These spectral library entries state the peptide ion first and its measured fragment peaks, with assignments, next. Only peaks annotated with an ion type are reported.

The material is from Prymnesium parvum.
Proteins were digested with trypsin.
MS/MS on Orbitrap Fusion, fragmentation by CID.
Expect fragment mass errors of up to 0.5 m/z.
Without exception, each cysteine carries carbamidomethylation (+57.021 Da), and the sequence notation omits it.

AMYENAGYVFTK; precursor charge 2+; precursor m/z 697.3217
248.2 (Intensität 19) [y2]
395.2 (Intensität 74) [y3]
494.3 (Intensität 60) [y4]
495.1 (Intensität 19) [b4]
592.1 (Intensität 14) [b5-NH3]
596.3 (Intensität 100) [y10²⁺]
609.2 (Intensität 30) [b5]
657.4 (Intensität 20) [y5]
661.9 (Intensität 20) [y11²⁺]
663.2 (Intensität 57) [b6-NH3]
688.2 (Intensität 62) [precursor-H2O²⁺]
714.4 (Intensität 98) [y6]
883.3 (Intensität 26) [b8-NH3]
899.4 (Intensität 67) [y8]
982.3 (Intensität 25) [b9-NH3]
999.4 (Intensität 30) [b9]
1028.5 (Intensität 45) [y9]
1146.5 (Intensität 16) [b10]
1191.6 (Intensität 60) [y10]
1247.6 (Intensität 15) [b11]
Assignment confidence: 99%

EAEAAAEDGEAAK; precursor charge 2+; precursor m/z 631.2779
201.2 (Intensität 14) [b2]
289.1 (Intensität 7) [y3]
312.1 (Intensität 26) [b3-H2O]
330.2 (Intensität 5) [b3]
383.2 (Intensität 38) [b4-H2O]
454.2 (Intensität 55) [b5-H2O]
472.1 (Intensität 28) [b5]
475.3 (Intensität 12) [y5]
531.3 (Intensität 8) [y11²⁺]
543.2 (Intensität 18) [b6]
590.3 (Intensität 41) [y6]
591.2 (Intensität 7) [y6 M+1]
622.2 (Intensität 16) [precursor-H2O²⁺]
654.2 (Intensität 5) [b7-H2O]
719.4 (Intensität 41) [y7]
787.3 (Intensität 5) [b8]
790.4 (Intensität 100) [y8]
791.4 (Intensität 18) [y8 M+1]
861.5 (Intensität 43) [y9]
862.4 (Intensität 14) [y9 M+1]
932.5 (Intensität 15) [y10]
933.4 (Intensität 10) [y10 M+1]
955.4 (Intensität 5) [b10-H2O]
973.5 (Intensität 6) [b10]
1061.5 (Intensität 4) [y11]
1097.4 (Intensität 5) [b12-H2O]
Assignment confidence: 99%